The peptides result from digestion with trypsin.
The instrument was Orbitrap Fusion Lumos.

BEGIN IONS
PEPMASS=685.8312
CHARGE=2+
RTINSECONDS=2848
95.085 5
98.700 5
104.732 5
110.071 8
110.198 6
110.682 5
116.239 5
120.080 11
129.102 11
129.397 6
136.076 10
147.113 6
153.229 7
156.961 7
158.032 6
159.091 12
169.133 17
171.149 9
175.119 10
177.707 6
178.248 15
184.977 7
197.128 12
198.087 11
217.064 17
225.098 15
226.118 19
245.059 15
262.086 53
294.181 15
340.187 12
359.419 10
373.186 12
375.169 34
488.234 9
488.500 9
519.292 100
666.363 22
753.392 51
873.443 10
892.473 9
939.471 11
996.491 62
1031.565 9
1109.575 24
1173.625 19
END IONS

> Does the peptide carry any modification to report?
Yes (oxidation on M1).

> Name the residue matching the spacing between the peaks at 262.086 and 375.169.
The residue matching the gap of 113.083 is leucine or isoleucine (L/I), residue mass 113.084.

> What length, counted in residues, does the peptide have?
It has 11 residues.

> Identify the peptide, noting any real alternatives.
#1 M[Oxidation]NLGWSFPQFK | 0.99

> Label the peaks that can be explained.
{"immonium F": 120.08, "y1-H2O": 129.10, "y1": 147.11, "immonium W": 159.09, "b2-CH4SO": 198.09, "PQ internal": 226.12, "b2-NH3": 245.06, "b2": 262.09, "y2": 294.18, "FPQ internal": 373.19, "b3": 375.17, "y4": 519.29, "y5": 666.36, "y6": 753.39, "y7": 939.47, "y8": 996.49, "y9": 1109.58}

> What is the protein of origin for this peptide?
TonB-dependent receptor (CUC04_01090, A0A2G9IEE7), residues 544 to 554 (other genes whose proteins hold it: 12).